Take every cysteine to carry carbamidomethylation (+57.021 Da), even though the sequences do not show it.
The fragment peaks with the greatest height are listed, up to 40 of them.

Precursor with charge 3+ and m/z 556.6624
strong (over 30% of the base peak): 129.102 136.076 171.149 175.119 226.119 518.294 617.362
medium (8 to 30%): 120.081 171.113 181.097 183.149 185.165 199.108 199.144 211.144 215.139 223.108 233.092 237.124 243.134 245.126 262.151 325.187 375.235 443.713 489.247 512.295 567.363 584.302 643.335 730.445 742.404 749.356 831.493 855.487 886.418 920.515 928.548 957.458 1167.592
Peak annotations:
mz,ion
175.119,y1
262.151,y2
375.235,y3
518.294,y4
617.362,y5
730.445,y6
831.493,y7
928.548,y8
245.126,y2-NH3
211.144,b2-NH3
920.515,b9-H2O
325.187,int. VPQ
Likeliest peptide: KVPQVSTPTLVE[+14.0157]ISR (highly likely)
Chemical formula: C74H130N20O23 | Calculated monoisotopic mass: 1666.9618 Da | Share of listed intensity explained: 33% | Bonds covered: 8 of 14

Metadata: The protease used was trypsin. Setup: Q Exactive, HCD.